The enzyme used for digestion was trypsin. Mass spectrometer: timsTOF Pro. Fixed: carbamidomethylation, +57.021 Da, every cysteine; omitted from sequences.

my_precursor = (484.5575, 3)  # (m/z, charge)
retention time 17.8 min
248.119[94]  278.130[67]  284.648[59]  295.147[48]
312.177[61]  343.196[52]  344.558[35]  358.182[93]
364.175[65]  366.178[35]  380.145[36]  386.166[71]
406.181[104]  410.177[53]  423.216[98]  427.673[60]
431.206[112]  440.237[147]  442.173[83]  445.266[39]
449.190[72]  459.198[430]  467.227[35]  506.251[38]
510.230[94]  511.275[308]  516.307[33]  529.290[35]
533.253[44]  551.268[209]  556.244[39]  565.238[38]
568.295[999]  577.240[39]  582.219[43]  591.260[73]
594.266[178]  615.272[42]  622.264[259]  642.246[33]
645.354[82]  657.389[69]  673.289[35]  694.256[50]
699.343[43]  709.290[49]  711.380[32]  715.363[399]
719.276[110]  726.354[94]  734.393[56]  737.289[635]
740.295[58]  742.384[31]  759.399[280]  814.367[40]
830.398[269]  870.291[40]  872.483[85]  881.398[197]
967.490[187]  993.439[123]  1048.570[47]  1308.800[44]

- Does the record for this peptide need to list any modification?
  None.

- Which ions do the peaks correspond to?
  312.177 -> y2 +HR | 440.237 -> y3 +Q | 511.275 -> y4 +A | 568.295 -> y5 +G | 284.648 -> y5 2+ | 715.363 -> y6 +F | 358.182 -> y6 2+ | 830.398 -> y7 +D | 993.439 -> y8 +Y | 459.198 -> b4 | 622.264 -> b5 +Y | 737.289 -> b6 +D | 295.147 -> y2-NH3 | 423.216 -> y3-NH3 | 551.268 -> y5-NH3 | 278.130 -> b3-H2O | 719.276 -> b6-H2O | 431.206 -> a4 | 594.266 -> a5 | 709.290 -> a6

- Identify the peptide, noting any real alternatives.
  HSAYYDFGAQHR (firm)

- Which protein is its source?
  Thioesterase (BKM63_14085, A0A1J7CPR0), residues 23 to 34; the same sequence is also encoded elsewhere (other genes: 1).